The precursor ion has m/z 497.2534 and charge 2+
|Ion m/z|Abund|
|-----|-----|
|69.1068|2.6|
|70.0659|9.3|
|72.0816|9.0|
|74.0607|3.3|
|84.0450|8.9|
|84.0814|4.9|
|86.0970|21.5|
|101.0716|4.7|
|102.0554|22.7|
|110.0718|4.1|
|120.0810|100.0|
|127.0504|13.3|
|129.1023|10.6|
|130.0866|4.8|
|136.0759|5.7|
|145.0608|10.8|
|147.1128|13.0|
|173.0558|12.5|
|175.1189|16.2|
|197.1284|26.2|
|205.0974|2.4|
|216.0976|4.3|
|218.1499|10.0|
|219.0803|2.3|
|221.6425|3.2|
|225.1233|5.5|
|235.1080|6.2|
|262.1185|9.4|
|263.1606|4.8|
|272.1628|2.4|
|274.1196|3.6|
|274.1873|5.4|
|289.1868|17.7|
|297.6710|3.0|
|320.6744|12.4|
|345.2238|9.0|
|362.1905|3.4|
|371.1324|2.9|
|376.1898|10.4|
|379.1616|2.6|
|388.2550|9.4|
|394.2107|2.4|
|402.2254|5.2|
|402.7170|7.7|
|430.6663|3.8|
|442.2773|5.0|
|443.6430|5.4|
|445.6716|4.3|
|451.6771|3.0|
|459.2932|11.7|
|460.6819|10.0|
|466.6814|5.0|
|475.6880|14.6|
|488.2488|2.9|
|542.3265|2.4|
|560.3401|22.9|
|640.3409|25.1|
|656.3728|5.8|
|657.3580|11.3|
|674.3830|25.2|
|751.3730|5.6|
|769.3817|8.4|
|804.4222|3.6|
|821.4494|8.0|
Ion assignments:
y1 147.1128
y2 218.1499
y3 289.1868
y4 388.2550
y5 459.2932
y6 560.3401
y7 674.3830
y8 821.4494
b2 173.0558
y1-18 129.1023
y1-17 130.0866
y3-17 272.1628
y6-18 542.3265
y7-18 656.3728
y7-17 657.3580
y8-17 804.4222
y8-18^2 402.2254
y8-17^2 402.7170
a2 145.0608
prec-18^2 488.2488
int. NT 216.0976
int. FN 262.1185
immonium V 72.0816
immonium T 74.0607
immonium K-17 84.0814
immonium F 120.0810
Hits:
1. GDFNTAVAAK (almost certain)
Protein match: Endonuclease (Pden_2088, A1B3T6); Protein positions: 230-239

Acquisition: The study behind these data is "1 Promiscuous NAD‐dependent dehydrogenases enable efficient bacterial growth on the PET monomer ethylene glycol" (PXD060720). The sample was obtained from Paracoccus denitrificans SD1. Sample details: material: cells. The protease here was trypsin. Spectra from Orbitrap Exploris 480, fragmentation method HCD.